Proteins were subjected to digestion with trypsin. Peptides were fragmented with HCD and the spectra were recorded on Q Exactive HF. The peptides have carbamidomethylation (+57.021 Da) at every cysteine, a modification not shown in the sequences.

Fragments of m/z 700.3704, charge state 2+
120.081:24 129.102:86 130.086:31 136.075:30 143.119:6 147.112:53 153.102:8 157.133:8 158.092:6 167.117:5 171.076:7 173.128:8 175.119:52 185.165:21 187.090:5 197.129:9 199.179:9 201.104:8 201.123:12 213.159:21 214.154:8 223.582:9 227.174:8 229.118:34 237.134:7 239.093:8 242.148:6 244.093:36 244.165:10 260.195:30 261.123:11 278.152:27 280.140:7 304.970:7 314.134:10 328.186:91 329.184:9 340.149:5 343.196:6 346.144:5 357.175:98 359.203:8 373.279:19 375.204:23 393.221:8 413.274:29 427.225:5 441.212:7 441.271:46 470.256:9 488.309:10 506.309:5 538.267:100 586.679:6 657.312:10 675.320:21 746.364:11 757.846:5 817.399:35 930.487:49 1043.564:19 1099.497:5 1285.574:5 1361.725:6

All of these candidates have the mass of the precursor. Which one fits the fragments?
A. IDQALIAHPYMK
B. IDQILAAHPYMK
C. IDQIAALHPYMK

Final answer: B, IDQILAAHPYMK. Tally of matched b and y ions: 9 for A, 12 for B and 10 for C.

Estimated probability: 99%
Fragment ions:
147.112 → y1+ +K
278.152 → y2+ +M
441.212 → y3+ +Y
538.267 → y4+ +P
675.320 → y5+ +H
746.364 → y6+ +A
817.399 → y7+ +A
930.487 → y8+ +L
1043.564 → y9+ +I
229.118 → b2+ +ID
357.175 → b3+ +Q
470.256 → b4+ +I
129.102 → y1-H2O+
130.086 → y1-NH3+
261.123 → y2-NH3+
340.149 → b3-NH3+
201.123 → a2+
329.184 → a3+
199.179 → internal IL-CO
214.154 → internal QI-CO
227.174 → internal IL
242.148 → internal QI
244.093 → internal DQ
280.140 → internal AAH
393.221 → internal LAAH
136.075 → immonium Y